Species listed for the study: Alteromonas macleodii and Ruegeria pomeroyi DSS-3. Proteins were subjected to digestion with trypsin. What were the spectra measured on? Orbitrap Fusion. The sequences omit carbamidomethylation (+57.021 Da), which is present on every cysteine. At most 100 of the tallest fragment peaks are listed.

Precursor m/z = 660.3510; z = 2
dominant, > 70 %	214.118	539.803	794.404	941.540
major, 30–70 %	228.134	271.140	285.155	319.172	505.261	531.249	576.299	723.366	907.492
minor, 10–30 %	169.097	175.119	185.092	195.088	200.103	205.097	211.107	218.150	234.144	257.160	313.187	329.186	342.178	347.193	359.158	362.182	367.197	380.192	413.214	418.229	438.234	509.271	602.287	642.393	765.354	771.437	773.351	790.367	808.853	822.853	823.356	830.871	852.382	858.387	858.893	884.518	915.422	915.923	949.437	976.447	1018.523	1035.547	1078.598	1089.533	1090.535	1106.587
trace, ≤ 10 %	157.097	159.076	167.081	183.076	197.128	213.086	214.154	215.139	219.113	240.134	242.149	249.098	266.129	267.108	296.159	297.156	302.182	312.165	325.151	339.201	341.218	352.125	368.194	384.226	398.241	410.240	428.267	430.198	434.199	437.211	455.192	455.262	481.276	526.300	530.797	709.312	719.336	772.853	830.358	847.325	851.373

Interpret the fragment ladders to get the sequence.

In neutral form, the 2+ precursor at m/z 660.3510 has a mass of 1318.687 Da.

The y series is read from the C-terminus and starts from water plus a proton (19.018):
y2 218.150: +199.132 = a gap consistent with A + K
y3 347.193: +129.043 = E
y4 418.229: +71.036 = A
y5 505.261: +87.032 = S
y6 576.299: +71.038 = A
y7 723.366: +147.067 = F
y8 794.404: +71.038 = A
y9 907.492: +113.088 = L/I
y10 1035.547: +128.055 = Q
y11 1106.587: +71.040 = A
Mass difference, last y ion to MH+: 213.11 = a gap consistent with G + R, or N + V

b series | from N-terminus | start H+ (1.007):
b 214.118: +213.111 = a gap consistent with G + R, or N + V
b 285.155: +71.037 = A
b 413.214: +128.059 = Q
b 526.300: +113.086 = L/I

These steps get as far as <gap 213.111>AQLAFASAE<gap 199.132>, leaving the gaps open. Any L could be I.

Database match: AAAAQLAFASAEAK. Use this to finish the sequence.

213.111 Da is AAA, whose residues add up to 213.111.
199.132 Da is AK, whose residues add up to 199.132.
Peptide mass: 1318.688 Da (calculated).

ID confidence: high, 99%
Fragment assignments:
214.118  b3
218.150  y2
257.160  a4
271.140  int(AAQ)
285.155  b4
313.187  int(AQL)
342.178  int(AAAQ)
347.193  y3
359.158  int(ASAE)
384.226  int(AAQL)
413.214  b5
418.229  y4
505.261  y5
509.271  b6-NH3
526.300  b6
576.299  y6
723.366  y7
794.404  y8
907.492  y9
1018.523  y10-NH3
1035.547  y10
1106.587  y11
Probable co-eluting peptide: VQLWAQETGER (2+), giving y1 175.119, b2 228.134, b3 341.218, y6 719.336, y7 790.367, y8 976.447, y9 1089.533